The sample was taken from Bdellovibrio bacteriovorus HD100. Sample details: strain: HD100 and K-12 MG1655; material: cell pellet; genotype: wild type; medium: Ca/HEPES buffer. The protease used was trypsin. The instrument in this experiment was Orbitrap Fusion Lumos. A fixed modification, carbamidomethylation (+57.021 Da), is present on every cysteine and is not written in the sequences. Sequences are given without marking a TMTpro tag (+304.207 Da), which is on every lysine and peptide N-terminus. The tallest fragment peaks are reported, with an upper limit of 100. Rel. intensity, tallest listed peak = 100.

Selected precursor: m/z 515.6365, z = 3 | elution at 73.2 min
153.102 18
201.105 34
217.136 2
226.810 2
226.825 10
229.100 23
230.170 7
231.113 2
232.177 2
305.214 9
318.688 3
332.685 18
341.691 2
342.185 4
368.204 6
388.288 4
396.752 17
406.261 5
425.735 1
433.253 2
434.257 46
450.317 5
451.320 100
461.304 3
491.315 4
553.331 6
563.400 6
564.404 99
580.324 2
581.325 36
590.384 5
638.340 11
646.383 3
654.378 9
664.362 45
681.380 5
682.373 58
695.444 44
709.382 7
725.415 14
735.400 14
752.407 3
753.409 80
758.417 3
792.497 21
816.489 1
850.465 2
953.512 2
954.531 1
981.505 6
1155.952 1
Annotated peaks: 451.320 -> y1 +K | 564.404 -> y2 +L | 695.444 -> y3 +M | 792.497 -> y4 +P | 396.752 -> y4++ | 434.257 -> b1 +E | 581.325 -> b2 +F | 682.373 -> b3 +T | 753.409 -> b4 +A | 850.465 -> b5 +P | 981.505 -> b6 +M | 664.362 -> b3-H2O | 735.400 -> b4-H2O | 406.261 -> a1 | 553.331 -> a2 | 654.378 -> a3 | 725.415 -> a4 | 953.512 -> a6 | 201.105 -> PM-CO internal | 229.100 -> PM internal | 342.185 -> PML internal | 305.214 -> tag ion
Candidates:
#1 EFTAPMLK	confident
Chemical formula: C59[13C]14H119N11[15N]4O18S
Precursor mass error: -3.4 ppm
Explained intensity: 83%
Cleavages seen: 7 of 7
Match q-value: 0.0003
Order not shown by the fragments: none